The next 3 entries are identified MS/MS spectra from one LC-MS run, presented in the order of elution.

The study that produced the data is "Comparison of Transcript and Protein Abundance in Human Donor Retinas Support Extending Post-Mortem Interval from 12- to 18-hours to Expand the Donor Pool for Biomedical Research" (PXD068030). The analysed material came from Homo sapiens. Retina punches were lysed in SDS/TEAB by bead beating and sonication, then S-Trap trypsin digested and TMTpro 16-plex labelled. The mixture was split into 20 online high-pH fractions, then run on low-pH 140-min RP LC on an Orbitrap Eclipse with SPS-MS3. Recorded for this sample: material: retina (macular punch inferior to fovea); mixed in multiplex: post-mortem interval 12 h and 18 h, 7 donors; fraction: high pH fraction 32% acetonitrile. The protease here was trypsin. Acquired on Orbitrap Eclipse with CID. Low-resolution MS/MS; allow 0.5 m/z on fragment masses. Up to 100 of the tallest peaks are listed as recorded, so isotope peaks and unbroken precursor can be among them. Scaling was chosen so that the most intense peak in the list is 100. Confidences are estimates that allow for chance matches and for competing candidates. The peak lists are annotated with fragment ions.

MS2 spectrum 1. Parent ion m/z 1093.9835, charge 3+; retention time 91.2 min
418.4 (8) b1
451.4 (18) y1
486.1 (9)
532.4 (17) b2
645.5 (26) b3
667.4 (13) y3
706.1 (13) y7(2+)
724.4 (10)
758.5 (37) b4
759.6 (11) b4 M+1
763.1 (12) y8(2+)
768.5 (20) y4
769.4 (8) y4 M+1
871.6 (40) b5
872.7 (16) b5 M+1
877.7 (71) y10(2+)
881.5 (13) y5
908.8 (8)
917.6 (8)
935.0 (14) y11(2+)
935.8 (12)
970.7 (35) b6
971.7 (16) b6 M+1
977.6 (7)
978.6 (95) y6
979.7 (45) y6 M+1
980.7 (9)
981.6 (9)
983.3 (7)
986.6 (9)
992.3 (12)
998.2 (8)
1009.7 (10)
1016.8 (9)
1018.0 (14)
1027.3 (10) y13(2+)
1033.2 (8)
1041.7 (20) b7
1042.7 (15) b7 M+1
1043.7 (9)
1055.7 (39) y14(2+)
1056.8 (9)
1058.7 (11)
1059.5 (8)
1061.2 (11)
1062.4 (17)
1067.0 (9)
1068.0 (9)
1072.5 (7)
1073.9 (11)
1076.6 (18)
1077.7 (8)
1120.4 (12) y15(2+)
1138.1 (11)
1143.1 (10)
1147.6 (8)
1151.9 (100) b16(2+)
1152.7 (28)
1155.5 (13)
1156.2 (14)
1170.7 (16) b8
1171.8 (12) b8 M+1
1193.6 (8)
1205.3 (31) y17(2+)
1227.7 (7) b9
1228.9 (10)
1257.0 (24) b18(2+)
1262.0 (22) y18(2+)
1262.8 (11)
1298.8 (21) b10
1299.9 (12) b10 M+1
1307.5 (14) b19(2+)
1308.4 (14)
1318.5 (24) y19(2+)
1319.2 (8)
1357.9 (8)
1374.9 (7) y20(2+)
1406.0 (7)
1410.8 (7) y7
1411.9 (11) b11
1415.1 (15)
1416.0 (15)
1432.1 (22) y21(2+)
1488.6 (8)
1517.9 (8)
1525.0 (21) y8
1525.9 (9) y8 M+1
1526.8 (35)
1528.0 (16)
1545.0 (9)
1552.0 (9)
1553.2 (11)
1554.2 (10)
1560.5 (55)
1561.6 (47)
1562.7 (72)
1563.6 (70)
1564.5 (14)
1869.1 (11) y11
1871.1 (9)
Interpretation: [TMTpro]-LNIIIVAEGAIDTQNK[TMTpro]PITSEK[TMTpro]
Conf.: 99%
Elemental formula: C128[13C]21H254N30[15N]6O44
Mass error: +0.5 ppm
Measured neutral mass: 3278.929 Da

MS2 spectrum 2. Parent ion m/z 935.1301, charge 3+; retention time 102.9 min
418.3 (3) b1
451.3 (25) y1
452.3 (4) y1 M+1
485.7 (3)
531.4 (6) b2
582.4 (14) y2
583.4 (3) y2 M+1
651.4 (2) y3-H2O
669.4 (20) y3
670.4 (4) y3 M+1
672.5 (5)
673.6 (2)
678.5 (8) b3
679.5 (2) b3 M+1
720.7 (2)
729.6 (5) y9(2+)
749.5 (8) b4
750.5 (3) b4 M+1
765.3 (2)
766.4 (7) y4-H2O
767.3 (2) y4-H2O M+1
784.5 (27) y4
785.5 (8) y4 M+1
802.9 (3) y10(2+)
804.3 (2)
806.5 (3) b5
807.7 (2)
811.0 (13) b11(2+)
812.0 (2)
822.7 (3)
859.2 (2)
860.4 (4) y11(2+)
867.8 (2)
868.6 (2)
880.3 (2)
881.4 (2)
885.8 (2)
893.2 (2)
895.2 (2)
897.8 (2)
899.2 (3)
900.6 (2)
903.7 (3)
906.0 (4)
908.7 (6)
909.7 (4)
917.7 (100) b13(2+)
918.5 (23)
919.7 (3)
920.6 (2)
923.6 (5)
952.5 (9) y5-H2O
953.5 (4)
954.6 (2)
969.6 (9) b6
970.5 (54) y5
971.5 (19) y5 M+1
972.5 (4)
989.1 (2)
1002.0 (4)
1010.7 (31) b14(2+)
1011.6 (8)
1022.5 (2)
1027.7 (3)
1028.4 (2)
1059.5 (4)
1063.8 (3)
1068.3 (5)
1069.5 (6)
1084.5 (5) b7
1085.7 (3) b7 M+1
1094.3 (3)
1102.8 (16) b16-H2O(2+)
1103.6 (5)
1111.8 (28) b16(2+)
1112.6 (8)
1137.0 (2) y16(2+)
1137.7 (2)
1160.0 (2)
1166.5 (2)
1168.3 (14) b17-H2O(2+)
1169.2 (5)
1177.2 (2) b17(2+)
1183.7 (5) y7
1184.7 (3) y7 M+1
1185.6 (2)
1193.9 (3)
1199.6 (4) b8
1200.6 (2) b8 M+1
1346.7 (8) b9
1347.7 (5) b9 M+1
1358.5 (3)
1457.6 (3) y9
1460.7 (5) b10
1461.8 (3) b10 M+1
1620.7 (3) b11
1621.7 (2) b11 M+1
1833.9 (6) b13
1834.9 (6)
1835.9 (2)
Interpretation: [TMTpro]-LLFAGYDDFNC[Carbamidomethyl]NVWDSMK[TMTpro]
Conf.: 99%
Elemental formula: C115[13C]14H189N25[15N]4O36S2
Mass error: +1.5 ppm
Measured neutral mass: 2802.368 Da

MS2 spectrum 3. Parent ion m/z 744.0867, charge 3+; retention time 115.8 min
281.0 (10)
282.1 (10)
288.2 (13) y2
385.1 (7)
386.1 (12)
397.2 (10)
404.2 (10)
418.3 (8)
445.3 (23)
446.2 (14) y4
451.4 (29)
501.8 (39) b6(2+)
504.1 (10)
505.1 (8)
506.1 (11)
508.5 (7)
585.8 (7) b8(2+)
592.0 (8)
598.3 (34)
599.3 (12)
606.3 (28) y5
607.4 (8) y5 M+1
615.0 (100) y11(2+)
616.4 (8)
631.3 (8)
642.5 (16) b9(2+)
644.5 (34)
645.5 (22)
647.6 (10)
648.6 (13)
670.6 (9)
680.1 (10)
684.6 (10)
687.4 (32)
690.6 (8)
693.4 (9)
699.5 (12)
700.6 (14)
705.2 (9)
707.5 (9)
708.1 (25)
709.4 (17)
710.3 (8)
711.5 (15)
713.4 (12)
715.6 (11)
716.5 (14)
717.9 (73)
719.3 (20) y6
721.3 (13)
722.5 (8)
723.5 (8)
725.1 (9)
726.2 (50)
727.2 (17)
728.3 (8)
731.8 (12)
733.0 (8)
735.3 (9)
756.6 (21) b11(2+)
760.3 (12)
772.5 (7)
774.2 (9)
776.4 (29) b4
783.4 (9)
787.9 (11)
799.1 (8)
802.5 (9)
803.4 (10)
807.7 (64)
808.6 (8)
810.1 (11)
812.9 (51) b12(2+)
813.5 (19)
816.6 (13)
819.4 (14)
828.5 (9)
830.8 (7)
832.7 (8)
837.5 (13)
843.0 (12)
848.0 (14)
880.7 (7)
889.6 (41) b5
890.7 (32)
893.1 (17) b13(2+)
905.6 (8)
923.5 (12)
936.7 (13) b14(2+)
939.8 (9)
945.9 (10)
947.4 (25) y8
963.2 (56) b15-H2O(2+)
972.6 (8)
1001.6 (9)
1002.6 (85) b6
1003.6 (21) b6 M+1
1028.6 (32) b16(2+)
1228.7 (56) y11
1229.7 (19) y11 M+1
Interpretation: [TMTpro]-NVEELIPALDLLC[Carbamidomethyl]SAIR
Conf.: 99%
Elemental formula: C92[13C]7H169N23[15N]2O30S
Mass error: +0.9 ppm
Measured neutral mass: 2229.238 Da